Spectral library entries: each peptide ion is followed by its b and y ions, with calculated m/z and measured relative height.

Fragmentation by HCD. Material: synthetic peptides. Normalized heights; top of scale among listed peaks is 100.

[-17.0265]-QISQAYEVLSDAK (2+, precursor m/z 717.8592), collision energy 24
- 147.113 (10) (y1)
- 218.150 (11) (y2)
- 225.123 (4) (b2)
- 312.155 (12) (b3)
- 333.177 (16) (y3)
- 420.209 (54) (y4)
- 440.214 (59) (b4)
- 498.256 (1) (y9++)
- 511.251 (100) (b5)
- 533.293 (48) (y5)
- 562.285 (12) (y10++)
- 605.801 (18) (y11++)
- 632.361 (38) (y6)
- 674.314 (28) (b6)
- 761.404 (73) (y7)
- 803.357 (24) (b7)
- 902.425 (20) (b8)
- 924.467 (99) (y8)
- 995.504 (71) (y9)
- 1015.509 (5) (b9)
- 1123.563 (3) (y10)
- 1210.595 (2) (y11)

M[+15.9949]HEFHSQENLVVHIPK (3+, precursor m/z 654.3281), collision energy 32
- 147.113 (26) (y1)
- 244.166 (100) (y2)
- 285.102 (9) (b2)
- 349.639 (3) (b5++)
- 357.250 (7) (y3)
- 393.155 (3) (b6++)
- 414.144 (4) (b3)
- 457.185 (4) (b7++)
- 494.309 (5) (y4)
- 521.706 (8) (b8++)
- 578.727 (28) (b9++)
- 593.377 (7) (y5)
- 635.269 (34) (b10++)
- 684.804 (18) (b11++)
- 692.445 (9) (y6)
- 698.271 (6) (b5)
- 734.338 (7) (b12++)
- 774.420 (2) (y13++)
- 802.867 (14) (b13++)
- 838.941 (4) (y14++)
- 907.471 (3) (y15++)
- 919.572 (3) (y8)
- 1048.615 (3) (y9)
- 1368.600 (4) (b11)
- 1467.669 (7) (b12)

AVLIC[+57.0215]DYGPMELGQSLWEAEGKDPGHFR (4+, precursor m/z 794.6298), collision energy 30
- 171.113 (23) (b2)
- 175.119 (7) (y1)
- 284.197 (34) (b3)
- 307.164 (3) (y5++)
- 322.187 (3) (y2)
- 397.281 (8) (b4)
- 613.320 (100) (y5)
- 621.797 (2) (y11++)
- 672.339 (2) (b6)
- 714.836 (17) (y12++)
- 728.347 (8) (y6)
- 762.032 (9) (y20+++)
- 771.378 (13) (y13++)
- 814.894 (24) (y14++)
- 835.402 (6) (b7)
- 856.442 (2) (y7)
- 878.924 (11) (y15++)
- 892.423 (23) (b8)
- 907.434 (66) (y16++)
- 913.464 (12) (y8)
- 927.079 (2) (y24+++)
- 963.977 (24) (y17++)
- 989.476 (4) (b9)
- 1028.498 (18) (y18++)
- 1042.506 (8) (y9)
- 1094.018 (5) (y19++)
- 1113.544 (8) (y10)
- 1120.517 (2) (b10)
- 1142.544 (11) (y20++)
- 1171.055 (7) (y21++)
- 1242.586 (7) (y11)
- 1249.559 (8) (b11)
- 1252.587 (5) (y22++)
- 1428.666 (2) (y12)

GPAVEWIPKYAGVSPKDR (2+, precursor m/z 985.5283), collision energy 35
- 155.081 (7) (b2)
- 175.119 (9) (y1)
- 226.119 (17) (b3)
- 325.187 (7) (b4)
- 454.230 (6) (b5)
- 515.294 (5) (y4)
- 602.326 (4) (y5)
- 609.336 (7) (y11++)
- 640.309 (10) (b6)
- 753.393 (6) (b7)
- 758.416 (5) (y7)
- 758.917 (1) (y13++)
- 829.453 (6) (y8)
- 992.516 (8) (y9)
- 1120.611 (3) (y10)
- 1217.664 (100) (y11)
- 1330.748 (13) (y12)
- 1516.827 (8) (y13)
- 1645.870 (6) (y14)